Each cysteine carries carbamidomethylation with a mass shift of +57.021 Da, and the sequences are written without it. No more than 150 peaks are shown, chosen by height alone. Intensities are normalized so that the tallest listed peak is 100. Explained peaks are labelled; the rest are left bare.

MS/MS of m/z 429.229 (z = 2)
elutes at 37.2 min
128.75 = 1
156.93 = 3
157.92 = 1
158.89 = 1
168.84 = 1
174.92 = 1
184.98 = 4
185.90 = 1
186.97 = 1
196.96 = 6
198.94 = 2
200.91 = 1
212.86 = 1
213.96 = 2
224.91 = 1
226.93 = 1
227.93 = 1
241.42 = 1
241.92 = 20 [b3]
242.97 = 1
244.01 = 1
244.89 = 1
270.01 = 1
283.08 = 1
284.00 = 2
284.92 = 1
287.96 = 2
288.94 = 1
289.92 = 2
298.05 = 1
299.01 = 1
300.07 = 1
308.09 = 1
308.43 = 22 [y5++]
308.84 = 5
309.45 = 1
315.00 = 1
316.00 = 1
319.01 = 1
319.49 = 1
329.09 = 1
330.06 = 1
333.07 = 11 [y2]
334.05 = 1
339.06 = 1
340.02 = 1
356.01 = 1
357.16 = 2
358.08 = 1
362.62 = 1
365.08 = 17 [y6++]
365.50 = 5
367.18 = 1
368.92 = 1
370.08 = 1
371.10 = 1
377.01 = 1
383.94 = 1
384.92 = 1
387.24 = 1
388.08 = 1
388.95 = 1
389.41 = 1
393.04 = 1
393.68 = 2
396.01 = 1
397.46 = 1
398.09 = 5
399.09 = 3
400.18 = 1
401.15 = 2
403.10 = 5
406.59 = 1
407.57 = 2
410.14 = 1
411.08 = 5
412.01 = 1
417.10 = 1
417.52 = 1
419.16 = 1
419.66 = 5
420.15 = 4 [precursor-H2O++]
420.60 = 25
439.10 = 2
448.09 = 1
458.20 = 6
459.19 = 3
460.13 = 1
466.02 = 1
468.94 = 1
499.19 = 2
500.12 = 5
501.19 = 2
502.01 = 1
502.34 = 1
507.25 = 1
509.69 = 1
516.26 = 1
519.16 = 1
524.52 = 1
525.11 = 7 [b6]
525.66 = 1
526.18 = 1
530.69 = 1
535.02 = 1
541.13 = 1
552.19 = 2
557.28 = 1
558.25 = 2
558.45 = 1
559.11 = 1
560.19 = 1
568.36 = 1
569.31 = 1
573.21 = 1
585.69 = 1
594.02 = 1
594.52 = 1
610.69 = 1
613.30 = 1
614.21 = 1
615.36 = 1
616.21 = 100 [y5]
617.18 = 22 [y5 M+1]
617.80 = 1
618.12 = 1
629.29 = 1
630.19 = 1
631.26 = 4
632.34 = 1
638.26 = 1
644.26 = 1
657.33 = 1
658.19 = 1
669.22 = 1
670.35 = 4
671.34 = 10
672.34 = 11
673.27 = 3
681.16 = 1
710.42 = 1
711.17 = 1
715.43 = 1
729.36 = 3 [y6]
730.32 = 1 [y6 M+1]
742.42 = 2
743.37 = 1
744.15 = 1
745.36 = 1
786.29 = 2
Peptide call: AGLPADWK - 99%
Modifications: none
Formula: C40H60N10O11
Matched intensity: 47%
Backbone bonds with an ion: 3 of 7
Precursor neutral mass: 856.443 Da

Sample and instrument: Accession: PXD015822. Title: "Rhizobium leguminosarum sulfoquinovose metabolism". Sample source (organism): Rhizobium cf. leguminosarum. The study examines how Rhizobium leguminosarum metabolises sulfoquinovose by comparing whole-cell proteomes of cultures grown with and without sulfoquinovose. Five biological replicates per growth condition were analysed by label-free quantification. Conditions of this sample: material: whole cell lysate; treatment: sulfoquinovose. The protein sample was treated with trypsin for digestion. Fragmentation was carried out by CID, with LTQ Orbitrap Elite as the instrument. Fragment tolerance: 0.5 m/z.